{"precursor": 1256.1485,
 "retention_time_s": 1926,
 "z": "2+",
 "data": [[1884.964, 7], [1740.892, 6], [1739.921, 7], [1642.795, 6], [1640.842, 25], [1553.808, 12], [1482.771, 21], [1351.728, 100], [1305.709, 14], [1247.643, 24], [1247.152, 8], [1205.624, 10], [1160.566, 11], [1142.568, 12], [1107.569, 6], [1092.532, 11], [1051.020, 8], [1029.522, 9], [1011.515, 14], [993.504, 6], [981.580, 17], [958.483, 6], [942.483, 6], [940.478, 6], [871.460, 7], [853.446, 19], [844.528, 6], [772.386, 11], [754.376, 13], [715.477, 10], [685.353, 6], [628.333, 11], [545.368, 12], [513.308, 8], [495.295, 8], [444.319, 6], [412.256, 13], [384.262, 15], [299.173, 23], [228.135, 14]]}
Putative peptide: AGVALTDGSVSAMPGTDHEGITALIK
Conf.: very strong, 99%
PTMs: none
Molecular formula: C107H179N29O38S
Calculated monoisotopic mass: 2510.2687 Da
Error: +5.5 ppm
Share of listed intensity explained: 86%
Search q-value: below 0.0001
Protein match: Formate acetyltransferase, putative (DVU_2272, Q729S7)
Fragment assignments:
  228.135 b3
  299.173 b4
  384.262 a5
  412.256 b5
  444.319 y4
  495.295 b6-H2O
  513.308 b6
  545.368 y5
  628.333 b7
  685.353 b8
  715.477 y7
  754.376 b9-H2O
  772.386 b9
  844.528 y8
  853.446 b10-H2O
  871.460 b10
  940.478 b11-H2O
  942.483 y19++
  958.483 b11
  981.580 y9
  1011.515 b12-H2O
  1029.522 b12
  1142.568 y23++
  1160.566 b13
  1247.152 precursor-H2O++
  1247.643 precursor-NH3++
  1351.728 y13
  1482.771 y14
  1553.808 y15
  1640.842 y16
  1739.921 y17

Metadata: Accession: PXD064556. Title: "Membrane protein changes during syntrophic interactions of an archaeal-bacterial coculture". Species listed for the study: Nitratidesulfovibrio vulgaris str. Hildenborough and Methanococcus maripaludis S2. Recorded for this sample: material: whole cells; medium: CCMA medium, anaerobic, 37 °C; time: stationary phase. Proteins were subjected to digestion with trypsin. Measured on Orbitrap Exploris 480 (HCD).